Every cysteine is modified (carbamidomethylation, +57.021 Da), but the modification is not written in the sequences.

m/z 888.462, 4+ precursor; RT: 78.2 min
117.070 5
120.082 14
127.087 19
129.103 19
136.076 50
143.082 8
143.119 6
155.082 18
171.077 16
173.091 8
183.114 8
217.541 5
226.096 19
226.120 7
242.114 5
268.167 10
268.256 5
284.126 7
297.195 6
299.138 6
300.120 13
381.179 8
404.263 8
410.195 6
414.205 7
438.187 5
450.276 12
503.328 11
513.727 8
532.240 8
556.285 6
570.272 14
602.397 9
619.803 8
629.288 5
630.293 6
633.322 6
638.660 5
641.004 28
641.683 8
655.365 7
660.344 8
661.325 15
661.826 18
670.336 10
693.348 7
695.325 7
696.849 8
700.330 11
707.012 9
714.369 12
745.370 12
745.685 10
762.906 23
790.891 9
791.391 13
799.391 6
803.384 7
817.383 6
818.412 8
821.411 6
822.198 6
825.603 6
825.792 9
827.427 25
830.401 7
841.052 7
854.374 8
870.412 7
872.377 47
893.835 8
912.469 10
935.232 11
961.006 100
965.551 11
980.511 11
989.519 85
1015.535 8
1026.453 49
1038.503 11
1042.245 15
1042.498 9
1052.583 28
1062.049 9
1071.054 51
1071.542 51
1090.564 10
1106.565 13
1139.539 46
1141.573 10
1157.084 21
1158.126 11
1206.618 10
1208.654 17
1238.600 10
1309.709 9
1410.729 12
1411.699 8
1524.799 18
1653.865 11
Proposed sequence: VGEQSQAGDPGLVTAYGPGLEGGTTGVSSEFVVKTR (0.90)
Formula: C153H244N42O55
Explained intensity: 60%
Backbone bonds with an ion: 21 of 35
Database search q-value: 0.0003
Source protein: Filamin-C isoform X1 (FLNC, A0ABM5GLI9)
Protein positions: 2500-2535
Protein's organism: Pogona vitticeps
Precursor neutral mass: 3549.819 Da
Order taken from the database: V1-Q4, S5-Q6, G8-D9, P10-G11, G19-L20, G22-T24, G26-V27, S29-F31, K34-R36
Fragment assignments: 120.082 [F immonium] | 127.087 [PG-CO internal] | 129.103 [a2] | 136.076 [Y immonium] | 155.082 [PG internal] | 173.091 [TA internal] | 268.167 [PGL internal] | 404.263 [y3] | 414.205 [b4] | 503.328 [y4] | 602.397 [y5] | 629.288 [b6] | 641.004 [y19^3+] | 655.365 [y12^2+] | 700.330 [b7] | 714.369 [y21^3+] | 762.906 [y15^2+] | 818.412 [y16-H2O^2+] | 827.427 [y16^2+] | 854.374 [b9-H2O] | 872.377 [b9] | 912.469 [y18^2+] | 961.006 [y19^2+] | 965.551 [y8] | 980.511 [y20-H2O^2+] | 989.519 [y20^2+] | 1026.453 [b11] | 1052.583 [y9] | 1062.049 [y21-H2O^2+] | 1071.054 [y21^2+] | 1106.565 [y22^2+] | 1139.539 [b12] | 1157.084 [y23^2+] | 1206.618 [y24^2+] | 1208.654 [y11] | 1238.600 [b13] | 1309.709 [y12] | 1524.799 [y15] | 1653.865 [y16]

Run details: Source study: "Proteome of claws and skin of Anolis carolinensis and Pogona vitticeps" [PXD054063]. Organisms in this study: Anolis carolinensis and Pogona vitticeps. The enzyme used for digestion was trypsin. Instrument: Orbitrap Exploris 480; fragmentation: HCD.